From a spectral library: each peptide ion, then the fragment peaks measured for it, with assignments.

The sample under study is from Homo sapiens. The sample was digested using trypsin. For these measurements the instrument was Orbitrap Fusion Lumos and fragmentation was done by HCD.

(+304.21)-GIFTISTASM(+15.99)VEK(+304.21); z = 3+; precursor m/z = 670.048
(178.408 100)|(235.075 6)|(288.022 5)|(305.214 6) "cleaved tag"|
(353.216 7)|(362.222 6)|(362.723 6)|(388.288 5)|
(409.758 12)|(418.764 5)|(433.273 11)|(451.320 27) "y1"|
(453.776 5)|(475.320 12) "b2"|(495.295 5)|(550.388 6)|
(562.352 6) "y2-H2O"|(580.363 43) "y2"|(619.354 10)|(622.389 16) "b3"|
(679.431 18) "y3"|(705.426 13) "b4-H2O"|(706.384 6)|(723.436 33) "b4"|
(781.456 18)|(835.427 7)|(836.430 7)|(836.520 11) "b5"|
(845.454 9)|(846.458 12)|(849.498 5) "y5-CH4SO"|(850.503 6) "y5-CH4SO isotope"|
(906.544 4)|(909.513 6)|(910.517 6)|(913.498 5) "y5"|
(918.464 9)|(924.554 8)|(936.474 8)|(1007.591 4)
P(correct): 99%

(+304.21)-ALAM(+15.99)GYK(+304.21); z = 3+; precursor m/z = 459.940
(136.076 40) "Y immonium"|(138.055 5)|(175.119 4)|(177.069 4) "int. M(+15.99)G-CO"|
(178.411 5)|(193.097 11)|(205.064 5) "int. M(+15.99)G"|(230.170 6)|
(305.215 9) "cleaved tag"|(336.722 8)|(348.257 6) "a1"|(362.236 7)|
(376.252 37) "b1"|(379.263 6)|(386.215 7)|(388.288 4)|
(418.254 10)|(438.608 3) "prec-CH4SO+++"|(450.213 6)|(451.321 74) "y1"|
(462.300 6)|(489.292 4)|(489.336 68) "b2"|(490.295 43)|
(499.299 7)|(532.379 7) "a3"|(560.373 100) "b3"|(589.363 27)|
(596.315 5)|(613.341 29)|(614.384 14) "y2"|(624.310 3)|
(643.410 3) "b4-CH4SO"|(671.405 31) "y3"|(677.339 10)|(681.389 4)|
(700.431 6) "b5-CH4SO"|(707.408 6) "b4"|(726.425 8)|(764.429 9) "b5"
P(correct): 90%
Also possible: (+304.21)-AIAGM(+15.99)YK(+304.21) (prob. 5%)

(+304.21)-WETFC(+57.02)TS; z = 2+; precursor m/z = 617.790
(120.081 68) "F immonium"|(165.102 5)|(171.076 15)|(178.403 7)|
(178.410 43)|(189.087 14) "y2-H2O"|(207.098 22) "y2"|(213.087 5)|
(217.097 6)|(221.128 6)|(234.091 7) "int. C(+57.02)T-CO"|(258.109 51)|
(262.086 9) "int. C(+57.02)T"|(282.109 5)|(305.214 7) "cleaved tag"|(318.145 8)|
(349.118 5) "y3-H2O"|(352.191 10)|(367.129 4) "y3"|(376.252 7)|
(411.727 6)|(463.300 7) "a1"|(489.336 10)|(491.294 26) "b1"|
(590.384 5)|(592.342 5) "a2"|(620.337 63) "b2"|(677.358 9)|
(693.389 10) "a3"|(703.374 48) "b3-H2O"|(721.384 100) "b3"|(822.447 5)|
(840.457 25) "a4"|(846.507 5)|(847.510 5)|(850.441 15) "b4-H2O"|
(868.452 38) "b4"|(937.473 19)|(1000.488 9) "a5"|(1028.483 7) "b5"
P(correct): 98%

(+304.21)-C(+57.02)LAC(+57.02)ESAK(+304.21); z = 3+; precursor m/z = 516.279
(136.076 47)|(178.406 22)|(178.413 7)|(199.071 7)|
(203.102 7)|(230.170 8)|(231.097 7)|(247.107 7)|
(281.187 7)|(281.679 10)|(290.080 8) "int. C(+57.02)E"|(305.214 10) "cleaved tag"|
(388.288 7)|(406.262 14)|(451.320 100) "y1"|(465.245 36) "b1"|
(484.289 10)|(505.330 36) "y2-NH3"|(520.305 9)|(522.357 23) "y2"|
(548.372 6)|(562.352 23)|(575.365 9)|(576.367 99)|
(578.329 40) "b2"|(579.378 34)|(609.389 26) "y3"|(633.389 6)|
(649.366 51) "b3"|(667.395 7)|(690.410 8)|(708.421 15)|
(711.436 10)|(718.387 11)|(738.431 13) "y4"|(739.431 42)|
(809.397 8) "b4"|(809.468 7)|(822.468 14)|(840.478 10)
P(correct): 99%